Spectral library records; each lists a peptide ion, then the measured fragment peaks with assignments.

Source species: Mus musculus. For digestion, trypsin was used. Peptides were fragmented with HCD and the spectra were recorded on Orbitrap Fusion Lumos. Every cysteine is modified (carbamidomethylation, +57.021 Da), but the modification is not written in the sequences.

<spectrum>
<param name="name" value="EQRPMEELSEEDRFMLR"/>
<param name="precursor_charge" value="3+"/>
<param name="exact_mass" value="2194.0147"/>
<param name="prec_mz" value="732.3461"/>
<mz_values>120.080 128.107 129.101 133.042 136.075 147.112 173.127 173.491 175.118 178.052 199.071 201.122 207.112 210.024 215.139 226.117 234.145 237.134 249.122 258.108 274.121 277.117 286.102 348.154 361.710 414.213 415.238 419.225 483.744 547.285 648.321 660.370 682.316 688.339 689.333 696.334 712.842 724.364 726.345 736.405 753.338 754.358 755.365 788.425 811.391 820.417 837.417 868.413 875.458 891.413 901.408 908.453 925.477 954.421 986.502 996.963 1003.517 1010.950 1011.482 1012.502 1047.577 1072.505 1116.596 1229.574</mz_values>
<intensity_values>19 17 35 12 25 18 31 69 37 35 13 36 16 53 13 28 13 14 13 16 15 19 15 40 52 16 14 21 20 18 12 15 12 12 100 12 16 14 93 45 14 14 21 18 15 17 13 27 82 59 15 15 19 17 14 41 66 19 43 50 61 14 20 19</intensity_values>
<assignment>"imm(F)" "" "" "" "" "" "" "" "y1" "" "" "" "" "" "" "" "" "" "" "b2" "" "" "" "" "y5++" "b3" "" "y6++" "y7++" "" "y10++" "" "" "" "y16+++" "" "y11++" "" "precursor-H2O+++" "" "b6-H2O" "" "" "" "" "y6-NH3" "" "" "" "y14++" "" "" "" "b15++" "" "" "" "b16++" "" "" "" "" "" ""</assignment>
</spectrum>
Confidence in the match: 0.99

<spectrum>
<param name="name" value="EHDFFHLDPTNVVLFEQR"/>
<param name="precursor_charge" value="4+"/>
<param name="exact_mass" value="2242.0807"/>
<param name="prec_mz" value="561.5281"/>
<mz_values>120.080 129.102 163.111 169.046 173.488 173.507 175.118 178.053 181.096 185.163 191.877 197.867 210.024 249.099 267.108 293.619 295.142 303.177 313.150 316.172 316.211 376.120 415.286 432.220 512.222 521.222 579.289 602.263 611.268 659.290 668.290 677.297 686.671 692.373 708.804 717.819 718.330 726.830 791.450 792.440 1023.434 1041.451</mz_values>
<intensity_values>15 6 6 5 68 18 8 12 5 5 5 6 17 8 9 5 7 23 10 9 100 12 11 13 10 12 54 9 14 8 26 44 7 80 8 10 8 14 15 9 15 21</intensity_values>
<assignment>"imm(F)" "" "" "" "" "" "y1" "" "" "" "" "" "" "b2-H2O" "b2" "" "internal FF" "y2" "internal PTN" "" "" "" "" "y3" "b8-H2O++" "b8++" "y4" "" "b10-H2O++" "" "b11-H2O++" "b11++" "" "y5" "" "b12-H2O++" "" "b12++" "y6" "" "b8-H2O" "b8"</assignment>
</spectrum>
Confidence in the match: 0.99

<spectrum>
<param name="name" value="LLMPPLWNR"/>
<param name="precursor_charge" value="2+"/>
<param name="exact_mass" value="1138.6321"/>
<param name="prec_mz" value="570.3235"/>
<mz_values>120.080 120.088 128.056 129.102 136.075 143.118 149.462 149.472 149.482 159.091 173.128 173.494 175.118 178.053 187.143 199.162 199.179 201.104 201.123 205.004 210.025 214.615 215.139 227.174 243.108 260.196 343.192 372.188 375.235 391.718 397.222 456.233 527.266 588.325 655.339 685.378 749.366 750.379 765.414 768.409 782.432 814.426 897.457 913.474 968.951 1010.537 1011.565 1125.568</mz_values>
<intensity_values>12 2 2 7 5 6 8 5 3 3 4 20 8 7 6 3 41 6 4 3 7 3 4 51 4 3 17 5 4 89 3 6 9 6 4 53 8 4 5 5 100 4 8 25 4 5 4 4</intensity_values>
<assignment>"" "" "" "" "" "" "" "" "" "imm(W)" "" "" "y1" "" "" "" "a2" "" "" "" "" "" "" "b2" "" "" "y5++" "" "" "y6++" "internal PLW" "" "" "y4" "" "y5" "" "" "" "" "y6" "" "" "y7" "" "" "" ""</assignment>
</spectrum>
Confidence in the match: 0.99

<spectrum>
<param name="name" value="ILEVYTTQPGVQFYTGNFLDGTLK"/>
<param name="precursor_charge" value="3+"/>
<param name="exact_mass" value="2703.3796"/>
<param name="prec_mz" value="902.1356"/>
<mz_values>120.080 129.102 136.075 147.113 155.081 159.090 173.485 173.505 199.180 210.024 211.009 226.155 227.175 229.116 243.133 254.148 257.122 258.109 300.154 347.072 356.218 382.210 418.264 427.103 533.292 590.169 646.373 652.328 723.371 737.370 743.870 760.277 761.279 767.724 774.411 782.399 793.441 808.405 810.420 831.429 831.929 870.442 874.362 878.951 879.446 924.471 924.963 930.486 948.490 950.502 964.503 980.501 981.507 1045.543 1051.521 1065.562 1228.615 1375.681</mz_values>
<intensity_values>61 30 70 39 31 16 100 94 50 33 41 32 47 19 24 35 20 38 34 16 77 37 53 29 42 24 21 36 29 49 23 21 25 23 33 21 31 85 30 52 61 25 24 43 100 42 66 27 30 43 62 46 94 36 37 90 59 42</intensity_values>
<assignment>"imm(F)" "y1-H2O" "imm(Y)" "y1" "" "" "" "" "a2" "" "" "" "b2" "" "" "internal PGV" "" "" "" "" "b3" "" "y4" "" "y5" "" "y6" "" "" "" "y13-NH3++" "" "" "" "" "" "y7" "" "" "" "" "y16-NH3++" "" "y16++" "" "" "" "b8-H2O" "b8" "" "y9" "" "" "b9" "" "y10" "y11" "y12"</assignment>
</spectrum>
Confidence in the match: 0.99